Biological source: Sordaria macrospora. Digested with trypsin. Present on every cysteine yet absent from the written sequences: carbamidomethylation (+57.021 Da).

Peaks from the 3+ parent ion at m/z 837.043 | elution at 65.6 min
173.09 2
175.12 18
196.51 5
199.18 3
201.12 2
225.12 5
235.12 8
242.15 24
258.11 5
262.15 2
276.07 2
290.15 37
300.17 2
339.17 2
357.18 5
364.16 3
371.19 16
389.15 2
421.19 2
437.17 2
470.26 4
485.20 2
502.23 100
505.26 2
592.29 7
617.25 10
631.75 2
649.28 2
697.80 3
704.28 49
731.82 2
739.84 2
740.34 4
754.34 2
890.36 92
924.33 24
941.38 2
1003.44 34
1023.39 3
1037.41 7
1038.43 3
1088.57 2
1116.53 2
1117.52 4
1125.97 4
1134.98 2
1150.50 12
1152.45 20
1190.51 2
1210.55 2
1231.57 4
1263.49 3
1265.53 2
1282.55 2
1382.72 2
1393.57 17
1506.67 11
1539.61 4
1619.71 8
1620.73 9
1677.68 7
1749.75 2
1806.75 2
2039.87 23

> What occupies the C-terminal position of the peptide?
The residue is arginine (R).

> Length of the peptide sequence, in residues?
21 residues in total.

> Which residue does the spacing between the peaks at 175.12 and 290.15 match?
Spacing 115.03 -> aspartate (D), residue mass 115.03.

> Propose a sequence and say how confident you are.
1. IQEVPHEGPMCDLLWSDPDDR (99%)

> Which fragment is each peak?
{"y1": 175.12, "y2": 290.15, "y4": 502.23, "y5": 617.25, "y6": 704.28, "y7": 890.36, "y8": 1003.44, "y9": 1116.53, "y10": 1231.57, "y17": 2039.87, "b2": 242.15, "b3": 371.19, "b4": 470.26, "b12": 1393.57, "b13": 1506.67, "y4-NH3": 485.20, "y7-NH3^2": 437.17, "y19-NH3^2": 1125.97, "b2-NH3": 225.12, "int. PH": 235.12, "int. QE": 258.11, "int. CD": 276.07, "int. LW": 300.17, "int. QEV-H2O": 339.17, "int. QEV": 357.18, "int. PHE": 364.16, "int. CDL": 389.15, "int. PHEG": 421.19}

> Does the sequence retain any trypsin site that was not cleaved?
It has none.

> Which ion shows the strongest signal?
The peak at m/z 502.23 is y4: the last 4 residues (PDDR), charge 1+.

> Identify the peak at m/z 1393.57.
m/z 1393.57 = b12; the first 12 residues (IQEVPHEGPMCD), charge 1+.